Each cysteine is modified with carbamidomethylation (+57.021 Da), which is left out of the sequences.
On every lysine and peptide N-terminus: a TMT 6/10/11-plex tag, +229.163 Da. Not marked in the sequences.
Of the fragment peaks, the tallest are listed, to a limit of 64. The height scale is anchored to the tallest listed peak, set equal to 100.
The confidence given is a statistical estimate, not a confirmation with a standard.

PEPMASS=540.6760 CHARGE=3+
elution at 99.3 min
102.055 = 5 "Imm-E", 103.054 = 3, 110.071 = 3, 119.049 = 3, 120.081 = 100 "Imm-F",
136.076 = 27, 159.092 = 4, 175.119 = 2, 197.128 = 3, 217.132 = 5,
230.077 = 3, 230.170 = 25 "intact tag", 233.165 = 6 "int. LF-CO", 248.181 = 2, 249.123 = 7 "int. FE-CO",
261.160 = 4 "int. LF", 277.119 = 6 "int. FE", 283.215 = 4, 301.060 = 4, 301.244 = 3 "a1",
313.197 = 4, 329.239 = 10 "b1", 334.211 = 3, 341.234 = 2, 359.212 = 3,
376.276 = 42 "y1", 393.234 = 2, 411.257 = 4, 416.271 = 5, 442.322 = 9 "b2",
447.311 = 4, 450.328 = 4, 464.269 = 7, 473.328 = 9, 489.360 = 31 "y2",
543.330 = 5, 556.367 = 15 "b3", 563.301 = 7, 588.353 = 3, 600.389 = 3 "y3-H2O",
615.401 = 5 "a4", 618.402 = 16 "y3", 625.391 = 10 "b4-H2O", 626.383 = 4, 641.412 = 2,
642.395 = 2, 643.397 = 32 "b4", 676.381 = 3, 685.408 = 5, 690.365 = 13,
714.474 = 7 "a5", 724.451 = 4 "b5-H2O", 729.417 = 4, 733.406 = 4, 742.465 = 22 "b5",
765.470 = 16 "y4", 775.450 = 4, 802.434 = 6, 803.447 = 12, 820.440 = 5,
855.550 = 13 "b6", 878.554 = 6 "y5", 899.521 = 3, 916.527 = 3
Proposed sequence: VLNSVLFELK
ID confidence: 0.99
Modified residues: only the fixed ones
Chemical formula: C71[13C]8H132N14[15N]2O19
Calculated monoisotopic mass: 1619.0064 Da
Backbone bonds with an ion: 9 of 9
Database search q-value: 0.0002
Precursor neutral mass: 1619.006 Da
Stretches of unproven order: none

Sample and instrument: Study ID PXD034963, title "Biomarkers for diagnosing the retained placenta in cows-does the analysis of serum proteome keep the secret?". The sample was prepared from Bos taurus. The study asked whether the serum proteome of dairy cows reveals biomarkers of retained placenta. Serum collected 12-24 h after calving from 9 cows with retained placenta and 6 with physiologic puerperium was compared by TMT-labelled LC-MS/MS, with each run holding five samples plus a pooled internal standard. Sample conditions: material: serum; time: 12-24 h after calving; mixed groups: retained placenta and physiologic puerperium samples plus pooled internal standard. The digest was prepared with trypsin. The mass spectrometer used for acquisition was Q Exactive.